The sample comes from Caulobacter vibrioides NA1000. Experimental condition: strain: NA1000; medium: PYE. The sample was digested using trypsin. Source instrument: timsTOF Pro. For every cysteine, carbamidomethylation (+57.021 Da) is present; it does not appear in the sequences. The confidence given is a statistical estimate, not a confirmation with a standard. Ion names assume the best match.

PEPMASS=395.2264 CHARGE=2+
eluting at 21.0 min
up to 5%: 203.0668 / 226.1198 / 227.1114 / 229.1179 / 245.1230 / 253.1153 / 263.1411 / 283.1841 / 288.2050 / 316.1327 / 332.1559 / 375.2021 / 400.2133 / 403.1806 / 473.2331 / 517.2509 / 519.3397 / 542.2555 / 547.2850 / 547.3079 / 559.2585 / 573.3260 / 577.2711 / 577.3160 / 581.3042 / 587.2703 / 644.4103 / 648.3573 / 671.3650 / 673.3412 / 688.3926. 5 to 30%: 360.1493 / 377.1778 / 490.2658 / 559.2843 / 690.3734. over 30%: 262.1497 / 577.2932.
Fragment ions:
262.15 → y_2+
377.18 → y_3+
490.27 → y_4+
577.29 → y_5+
690.37 → y_6+
245.12 → y_2-NH3+
360.15 → y_3-NH3+
473.23 → y_4-NH3+
559.28 → y_5-H2O+
673.34 → y_6-NH3+
203.07 → internal DS
229.12 → internal LD
403.18 → internal SLDS
Sequence: VISLDSR (near certain)
Modified residues: none
Chemical formula: C33H60N10O12
Precursor error: -1.2 ppm
Explained intensity: 81%
Protein match: Membrane-bound lytic murein transglycosylase B (CCNA_03431, A0A0H3CBK3)
Species: Caulobacter vibrioides
Residues whose order the peaks leave open: S6-R7